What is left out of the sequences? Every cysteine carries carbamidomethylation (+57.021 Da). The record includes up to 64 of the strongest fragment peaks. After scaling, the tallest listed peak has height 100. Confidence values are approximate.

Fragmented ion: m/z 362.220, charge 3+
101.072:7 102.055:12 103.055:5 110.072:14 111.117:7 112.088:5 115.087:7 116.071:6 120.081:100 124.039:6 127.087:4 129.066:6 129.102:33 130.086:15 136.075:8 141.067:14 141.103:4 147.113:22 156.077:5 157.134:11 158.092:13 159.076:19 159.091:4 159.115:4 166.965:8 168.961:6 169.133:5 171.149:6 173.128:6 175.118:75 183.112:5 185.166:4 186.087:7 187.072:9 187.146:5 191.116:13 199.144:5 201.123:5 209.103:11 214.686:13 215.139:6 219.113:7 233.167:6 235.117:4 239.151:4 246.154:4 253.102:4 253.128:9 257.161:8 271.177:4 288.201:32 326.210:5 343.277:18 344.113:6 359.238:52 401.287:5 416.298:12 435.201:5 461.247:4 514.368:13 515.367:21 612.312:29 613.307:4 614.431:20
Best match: GEGAGVVVLKR
Reliability: 98%
Runners-up: none
Formula: C47H85N15O14; Monoisotopic mass: 1083.6400 Da; Matched intensity: 24%; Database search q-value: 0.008; Measured neutral mass: 1083.638 Da
Fragment matches: [(175.118, "y1"), (416.298, "y3"), (515.367, "y4"), (614.431, "y5"), (187.072, "b2"), (158.092, "y1-NH3"), (159.076, "a2"), (186.087, "GAG internal"), (102.055, "imm(E)"), (112.088, "imm(R-NH3)")]

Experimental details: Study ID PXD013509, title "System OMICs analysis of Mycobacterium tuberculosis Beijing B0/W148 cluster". The sample was prepared from Mycobacterium tuberculosis. Sample details: material: cells; medium: Middlebrook 7H9 with OADC; extract: whole-cell lysate, in-gel trypsin digest. Peptides were generated by digestion with trypsin. Measurements were performed with Q Exactive as the instrument.